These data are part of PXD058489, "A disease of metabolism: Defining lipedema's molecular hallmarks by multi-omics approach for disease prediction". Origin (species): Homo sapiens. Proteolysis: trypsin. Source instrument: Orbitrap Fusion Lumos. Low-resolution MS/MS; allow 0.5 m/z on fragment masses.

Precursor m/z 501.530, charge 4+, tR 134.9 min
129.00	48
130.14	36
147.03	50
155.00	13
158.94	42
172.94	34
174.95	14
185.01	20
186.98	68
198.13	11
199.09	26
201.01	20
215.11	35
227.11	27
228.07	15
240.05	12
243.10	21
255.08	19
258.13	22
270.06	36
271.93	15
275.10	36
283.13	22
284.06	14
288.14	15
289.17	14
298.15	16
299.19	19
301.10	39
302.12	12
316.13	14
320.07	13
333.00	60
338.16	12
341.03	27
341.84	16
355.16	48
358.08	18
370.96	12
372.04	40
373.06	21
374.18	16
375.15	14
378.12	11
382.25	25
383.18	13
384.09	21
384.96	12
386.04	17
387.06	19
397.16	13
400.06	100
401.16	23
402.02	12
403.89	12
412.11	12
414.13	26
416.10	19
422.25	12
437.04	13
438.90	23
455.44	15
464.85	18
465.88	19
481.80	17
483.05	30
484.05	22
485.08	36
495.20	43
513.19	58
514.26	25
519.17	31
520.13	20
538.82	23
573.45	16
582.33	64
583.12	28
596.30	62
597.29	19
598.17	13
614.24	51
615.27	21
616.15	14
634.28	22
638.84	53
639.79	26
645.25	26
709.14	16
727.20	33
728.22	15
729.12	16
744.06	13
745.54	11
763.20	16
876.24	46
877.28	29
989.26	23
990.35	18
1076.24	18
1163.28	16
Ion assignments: 147.03: y1 +K; 333.00: y2 +W; 519.17: y3 +W; 634.28: y4 +D; 876.24: y6 +NK; 538.82: y8²⁺ +SI; 582.33: y9²⁺ +S; 638.84: y10²⁺ +L; 301.10: b3 +KGD; 400.06: b4 +V; 513.19: b5 +L; 614.24: b6 +T; 727.20: b7 +L; 129.00: y1-H2O; 495.20: b5-H2O or y7²⁺; 158.94: imm. W; 401.16: b4 iso1; 514.26: b5 iso1; 615.27: b6 iso1; 728.22: b7 iso1; 877.28: y6 iso1
Candidate sequences:
1. KGDVLTLLSSINKDWWK (99%)
Mods: none; Chemical formula: C93H147N23O26; Cleavages seen: 12 of 16; Protein: Spectrin alpha chain, erythrocytic 1 (SPTA1, P02549); Residues the ladder does not order: K1-D3, S10-I11, N12-K13